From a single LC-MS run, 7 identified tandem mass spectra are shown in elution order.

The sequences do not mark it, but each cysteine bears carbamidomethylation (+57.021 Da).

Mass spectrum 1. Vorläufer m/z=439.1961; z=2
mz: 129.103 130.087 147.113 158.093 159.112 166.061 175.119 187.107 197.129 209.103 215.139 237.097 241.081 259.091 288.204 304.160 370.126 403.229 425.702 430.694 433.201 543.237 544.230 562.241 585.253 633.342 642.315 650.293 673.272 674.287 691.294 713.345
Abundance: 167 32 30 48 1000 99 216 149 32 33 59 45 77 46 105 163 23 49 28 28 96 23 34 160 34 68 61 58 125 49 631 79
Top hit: SVEEEER
Reliability: 99%
Alternatives: -
Elemental formula: C34H56N10O17
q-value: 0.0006
Source protein: Ribosome-binding protein 1 (Rrbp1, F1M853)
Observed mass: 876.378 Da
Peak identities: y1 +R (175.119) | y2 +E (304.160) | y3 +E (433.201) | y4 +E (562.241) | y5 +E (691.294) | b2 +SV (187.107) | y1-NH3 (158.093) | y4-H2O (544.230) | y5-H2O (673.272) | a2 (159.112) | internal EE-H2O (241.081) | internal EE (259.091)

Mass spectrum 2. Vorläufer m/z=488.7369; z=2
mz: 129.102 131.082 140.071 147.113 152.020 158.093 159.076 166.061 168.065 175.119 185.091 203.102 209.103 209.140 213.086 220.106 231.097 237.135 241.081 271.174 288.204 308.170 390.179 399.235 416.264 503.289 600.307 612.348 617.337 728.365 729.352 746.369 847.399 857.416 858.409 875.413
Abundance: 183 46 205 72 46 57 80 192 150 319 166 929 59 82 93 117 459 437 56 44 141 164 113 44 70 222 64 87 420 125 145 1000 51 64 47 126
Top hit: TEENSQLR
Reliability: 99%
Alternatives: -
Elemental formula: C38H65N13O17
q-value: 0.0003
Observed mass: 975.459 Da
Peak identities: y1 +R (175.119) | y2 +L (288.204) | y3 +Q (416.264) | y4 +S (503.289) | y5 +N (617.337) | y6 +E (746.369) | y7 +E (875.413) | b2 +TE (231.097) | y1-NH3 (158.093) | y2-NH3 (271.174) | y3-NH3 (399.235) | y5-NH3 (600.307) | y6-H2O (728.365) | y6-NH3 (729.352) | y7-H2O (857.416) | y7-NH3 (858.409) | b2-H2O (213.086) | a2 (203.102)

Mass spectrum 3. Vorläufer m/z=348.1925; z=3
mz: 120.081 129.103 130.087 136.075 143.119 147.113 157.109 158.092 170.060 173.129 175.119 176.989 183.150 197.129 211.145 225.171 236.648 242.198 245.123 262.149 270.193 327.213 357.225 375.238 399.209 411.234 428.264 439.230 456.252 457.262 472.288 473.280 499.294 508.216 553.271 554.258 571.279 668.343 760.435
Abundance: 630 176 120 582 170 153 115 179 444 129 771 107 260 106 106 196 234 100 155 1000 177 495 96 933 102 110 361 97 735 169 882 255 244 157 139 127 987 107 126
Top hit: RLGEDPLSR
Reliability: 99%
Alternatives: -
Elemental formula: C43H75N15O15
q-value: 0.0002
Source protein: Eukaryotic translation initiation factor 3 subunit A (Eif3a, Q1JU68)
Observed mass: 1041.556 Da
Peak identities: y1 +R (175.119) | y2 +S (262.149) | y3 +L (375.238) | y4 +P (472.288) | y4++ (236.648) | b2 +RL (270.193) | b3 +G (327.213) | b4 +E (456.252) | b5 +D (571.279) | b6 +P (668.343) | y1-H2O (157.109) | y1-NH3 (158.092) | y2-NH3 (245.123) | y3-H2O (357.225) | b4-NH3 (439.230) | b5-H2O (553.271) | b5-NH3 (554.258) | a2 (242.198) | a4 (428.264) | internal PL-CO (183.150) | internal PL (211.145)

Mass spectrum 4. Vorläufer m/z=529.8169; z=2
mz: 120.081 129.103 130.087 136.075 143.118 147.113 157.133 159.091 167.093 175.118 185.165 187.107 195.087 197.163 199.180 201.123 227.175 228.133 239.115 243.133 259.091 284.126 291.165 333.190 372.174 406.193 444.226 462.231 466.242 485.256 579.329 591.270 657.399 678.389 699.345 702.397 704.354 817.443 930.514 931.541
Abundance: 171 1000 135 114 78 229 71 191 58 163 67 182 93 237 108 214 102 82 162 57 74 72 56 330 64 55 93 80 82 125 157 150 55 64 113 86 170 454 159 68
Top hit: KILIEEWK
Reliability: 99%
Alternatives: -
Elemental formula: C51H83N11O13
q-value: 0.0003
Source protein: Glucosidase 2 subunit beta (Prkcsh, F7EM53)
Observed mass: 1057.619 Da
Peak identities: y1 +K (147.113) | y2 +W (333.190) | y3 +E (462.231) | y4 +E (591.270) | y5 +I (704.354) | y6 +L (817.443) | y7 +I (930.514) | y1-H2O (129.103) | y1-NH3 (130.087) | y3-H2O (444.226) | internal IEE (372.174) | internal LIEE (485.256) | Imm-W (159.091)

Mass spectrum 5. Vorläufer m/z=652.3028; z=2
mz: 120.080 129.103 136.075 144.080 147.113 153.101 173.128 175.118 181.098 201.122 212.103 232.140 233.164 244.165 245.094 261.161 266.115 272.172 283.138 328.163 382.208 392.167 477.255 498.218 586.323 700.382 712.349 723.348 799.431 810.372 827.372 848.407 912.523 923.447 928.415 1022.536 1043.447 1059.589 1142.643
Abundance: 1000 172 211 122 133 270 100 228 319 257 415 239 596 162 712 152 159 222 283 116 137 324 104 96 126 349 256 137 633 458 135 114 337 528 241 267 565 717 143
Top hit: FLDTDTICYR
Reliability: 99%
Alternatives: -
Elemental formula: C57H86N14O19S
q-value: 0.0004
Source protein: ATP synthase mitochondrial F1 complex assembly factor 2 (Atpaf2, A0ABK0LH14)
Observed mass: 1302.591 Da
Peak identities: y1 +R (175.118) | y3 +CY (498.218) | y5 +TI (712.349) | y6 +D (827.372) | y7 +T (928.415) | y8 +D (1043.447) | b2 +FL (261.161) | a2 (233.164) | Imm-F (120.080) | Imm-Y (136.075)
Likely also present: NPAVLSAASFDGR, 2+, precursor 652.83. Ions: b2 (212.103) | y2 (232.140) | b3 (283.138) | b4 (382.208) | y7 (723.348) | y8 (810.372)

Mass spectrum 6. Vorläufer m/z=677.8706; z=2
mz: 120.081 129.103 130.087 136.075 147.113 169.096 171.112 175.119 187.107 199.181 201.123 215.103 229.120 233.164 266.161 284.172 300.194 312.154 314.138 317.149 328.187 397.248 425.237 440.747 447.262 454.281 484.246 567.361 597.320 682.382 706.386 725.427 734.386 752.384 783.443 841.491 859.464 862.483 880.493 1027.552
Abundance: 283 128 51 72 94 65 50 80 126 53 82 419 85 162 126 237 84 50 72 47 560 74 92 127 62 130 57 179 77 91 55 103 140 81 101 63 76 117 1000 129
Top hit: VDLFPTDIGLHK
Reliability: 99%
Alternatives: -
Elemental formula: C63H99N15O18
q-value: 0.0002
Source protein: Protein-glutamine gamma-glutamyltransferase 2 (Tgm2, Q9WVJ6)
Observed mass: 1353.727 Da
Peak identities: y1 +K (147.113) | y2 +H (284.172) | y3 +L (397.248) | y4 +G (454.281) | y5 +I (567.361) | y6 +D (682.382) | y7 +T (783.443) | y8 +P (880.493) | y8++ (440.747) | y9 +F (1027.552) | b2 +VD (215.103) | b3 +L (328.187) | y1-H2O (129.103) | y1-NH3 (130.087) | y2-H2O (266.161) | y8-H2O (862.483) | a2 (187.107) | a3 (300.194) | internal IG (171.112) | internal DL-CO (201.123) | internal DL (229.120) | internal PTD (314.138) | Imm-F (120.081)

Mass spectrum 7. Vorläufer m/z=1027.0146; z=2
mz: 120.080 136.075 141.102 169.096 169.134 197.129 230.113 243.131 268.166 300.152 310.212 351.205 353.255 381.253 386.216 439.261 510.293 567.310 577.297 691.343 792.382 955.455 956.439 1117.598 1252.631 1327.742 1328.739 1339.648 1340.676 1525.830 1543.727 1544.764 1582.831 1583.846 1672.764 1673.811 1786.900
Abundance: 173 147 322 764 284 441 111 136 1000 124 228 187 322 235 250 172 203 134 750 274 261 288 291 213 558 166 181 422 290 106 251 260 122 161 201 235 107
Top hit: APVIEGFSPTVYTNPEGFK
Reliability: 99%
Alternatives: -
Elemental formula: C96H141N21O29
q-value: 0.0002
Observed mass: 2052.015 Da
Peak identities: y3 +GFK (351.205) | y5 +PE (577.297) | y6 +N (691.343) | y7 +T (792.382) | y8 +Y (955.455) | y11 +PTV (1252.631) | y12 +S (1339.648) | y14 +GF (1543.727) | y15 +E (1672.764) | b2 +AP (169.096) | b3 +V (268.166) | b4 +I (381.253) | b5 +E (510.293) | b6 +G (567.310) | a2 (141.102) | a4 (353.255) | internal PV-CO (169.134) | internal PV (197.129) | internal PVI (310.212) | Imm-F (120.080) | Imm-Y (136.075)

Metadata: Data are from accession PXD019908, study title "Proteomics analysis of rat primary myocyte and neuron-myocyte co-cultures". Species: Rattus norvegicus. Sample conditions: material: neonatal cardiomyocyte and sympathetic neuron co-culture cells; treatment: co-culture with sympathetic stellate neurons. Protease: trypsin. Note that the instrument was Q Exactive.